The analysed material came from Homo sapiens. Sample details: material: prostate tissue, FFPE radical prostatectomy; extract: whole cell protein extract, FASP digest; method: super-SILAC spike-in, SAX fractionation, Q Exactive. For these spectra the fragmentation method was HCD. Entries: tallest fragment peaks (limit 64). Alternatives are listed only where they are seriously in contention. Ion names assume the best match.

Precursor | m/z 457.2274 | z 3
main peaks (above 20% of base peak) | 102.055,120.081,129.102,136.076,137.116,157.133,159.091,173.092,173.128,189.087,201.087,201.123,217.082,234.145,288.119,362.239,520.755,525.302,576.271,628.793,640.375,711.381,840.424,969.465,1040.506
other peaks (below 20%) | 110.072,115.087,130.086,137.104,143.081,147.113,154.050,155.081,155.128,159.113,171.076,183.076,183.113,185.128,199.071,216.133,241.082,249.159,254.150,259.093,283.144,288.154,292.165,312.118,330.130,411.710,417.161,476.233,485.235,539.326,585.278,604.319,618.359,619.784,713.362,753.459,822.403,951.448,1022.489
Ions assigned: internal SE at 217.082, y10(2+) at 628.793, y8 at 1040.506, internal SE-28 at 189.087, imm(Y) at 136.076, a2 at 173.128, y5 at 711.381, y6 at 840.424, y2 at 234.145, y1-18 at 129.102, y8(2+) at 520.755, b2 at 201.123, y7 at 969.465, y4 at 525.302, internal EA at 201.087, y9-18(2+) at 576.271, y3 at 362.239, internal EA-28 at 173.092, imm(E) at 102.055, internal SEA at 288.119, imm(W) at 159.091, y1 at 147.113, internal EAE at 330.130, y7-18(2+) at 476.233, internal YK at 292.165, y9(2+) at 585.278, internal EA-18 at 183.076, y1-17 at 130.086, y10-18(2+) at 619.784, internal EAE-18 at 312.118, internal SE-18 at 199.071, y2-18 at 216.133, y6-18(2+) at 411.710, internal SEAE at 417.161, y7(2+) at 485.235, y8-18 at 1022.489, b2-18 at 183.113, y4-18(2+) at 254.150, y7-18 at 951.448, internal EE at 259.093, internal EE-18 at 241.082
Possible peptides:
1. ISEAEEWYKSK (confidence 99%)
Chemical formula: C62H92N14O21
Mass error: +3.1 ppm
Protein: Desmin (DES, P17661)
Species: Homo sapiens